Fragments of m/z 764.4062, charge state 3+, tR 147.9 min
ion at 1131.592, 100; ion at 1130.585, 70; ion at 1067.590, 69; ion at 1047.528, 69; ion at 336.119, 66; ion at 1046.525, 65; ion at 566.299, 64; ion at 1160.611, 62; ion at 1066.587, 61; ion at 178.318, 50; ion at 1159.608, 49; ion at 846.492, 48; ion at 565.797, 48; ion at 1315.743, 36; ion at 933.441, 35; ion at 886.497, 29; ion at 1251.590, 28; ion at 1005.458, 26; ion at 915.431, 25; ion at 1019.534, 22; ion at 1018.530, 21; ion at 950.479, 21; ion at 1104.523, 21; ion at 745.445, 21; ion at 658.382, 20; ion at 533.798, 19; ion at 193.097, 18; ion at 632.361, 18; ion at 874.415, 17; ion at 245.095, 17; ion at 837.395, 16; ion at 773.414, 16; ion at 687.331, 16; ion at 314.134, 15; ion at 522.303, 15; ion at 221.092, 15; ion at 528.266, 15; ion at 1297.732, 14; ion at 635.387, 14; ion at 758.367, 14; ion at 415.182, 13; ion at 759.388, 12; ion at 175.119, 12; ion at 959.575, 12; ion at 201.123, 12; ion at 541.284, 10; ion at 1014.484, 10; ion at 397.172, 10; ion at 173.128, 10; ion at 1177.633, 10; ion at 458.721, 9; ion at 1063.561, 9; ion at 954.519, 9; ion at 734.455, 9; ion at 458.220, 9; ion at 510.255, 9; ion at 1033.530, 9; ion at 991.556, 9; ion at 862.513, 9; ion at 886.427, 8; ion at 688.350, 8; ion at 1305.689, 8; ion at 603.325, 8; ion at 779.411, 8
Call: GYDLPTDTLPGTTITLETALAK
Confidence: 90%
Mods: none
Chemical formula: C102H167N23O36
Calculated mass: 2290.1944 Da
Matched intensity: 18%
Backbone bonds with an ion: 7 of 21
Precursor neutral mass: 2290.197 Da
Assigned peaks: a2 = 193.097 | y2-NH3 = 201.123 | b2 = 221.092 | b3 = 336.119 | y10-NH3^2 = 522.303 | y6 = 632.361 | y13^2 = 658.382 | y7 = 745.445 | y8 = 846.492 | y9 = 959.575 | y13-H2O = 1297.732 | y13 = 1315.743
Further peaks fit a co-eluting peptide: RFGLEGGESLIPM[Oxidation]LDELIQR/3 at m/z 763.74, with y1 = 175.119 | b5 = 603.325 | y6 = 773.414 | y7 = 886.497 | b9 = 933.441 | y8 = 1033.530 | b10 = 1046.525 | y9 = 1130.585 | b11 = 1159.608

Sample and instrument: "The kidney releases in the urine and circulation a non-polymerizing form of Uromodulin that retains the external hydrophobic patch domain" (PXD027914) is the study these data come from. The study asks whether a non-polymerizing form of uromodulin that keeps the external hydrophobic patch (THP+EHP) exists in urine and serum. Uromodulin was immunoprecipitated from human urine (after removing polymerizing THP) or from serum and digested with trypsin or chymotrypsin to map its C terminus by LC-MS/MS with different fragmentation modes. The sample was digested using trypsin. Ions fragmented via HCD.